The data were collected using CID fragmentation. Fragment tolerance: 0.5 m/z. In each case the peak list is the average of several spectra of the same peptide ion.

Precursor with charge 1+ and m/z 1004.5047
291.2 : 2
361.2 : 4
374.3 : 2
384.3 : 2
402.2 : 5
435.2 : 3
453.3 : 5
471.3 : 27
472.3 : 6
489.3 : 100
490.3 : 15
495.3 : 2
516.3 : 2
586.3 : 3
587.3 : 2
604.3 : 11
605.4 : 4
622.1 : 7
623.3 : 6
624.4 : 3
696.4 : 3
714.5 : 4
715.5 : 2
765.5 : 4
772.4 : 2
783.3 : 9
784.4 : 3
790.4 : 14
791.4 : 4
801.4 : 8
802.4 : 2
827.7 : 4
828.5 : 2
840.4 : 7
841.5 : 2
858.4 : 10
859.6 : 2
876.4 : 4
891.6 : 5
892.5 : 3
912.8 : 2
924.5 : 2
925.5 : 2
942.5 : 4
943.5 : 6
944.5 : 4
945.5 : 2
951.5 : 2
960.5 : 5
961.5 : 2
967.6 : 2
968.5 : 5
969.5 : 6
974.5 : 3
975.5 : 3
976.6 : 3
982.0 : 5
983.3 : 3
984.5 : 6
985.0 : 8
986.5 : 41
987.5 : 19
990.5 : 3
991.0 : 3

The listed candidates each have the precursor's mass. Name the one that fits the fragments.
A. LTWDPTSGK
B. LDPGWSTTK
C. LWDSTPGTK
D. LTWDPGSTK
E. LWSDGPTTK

Option A. Matched fragment ions of the b and y series: 9 for A, 3 for B, 3 for C, 6 for D and 2 for E.

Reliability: 99%
Annotation: 489.3 (y5); 986.5 (p-H2O); 471.3 (y5-H2O); 490.3 (y5 iso1); 790.4 (y7); 604.3 (y6); 858.4 (b8); 783.3 (b7-H2O); 472.3 (y5-H2O iso1); 791.4 (y7 iso1); 605.4 (y6 iso1); 784.4 (b7-H2O iso1); 859.6 (b8 iso1)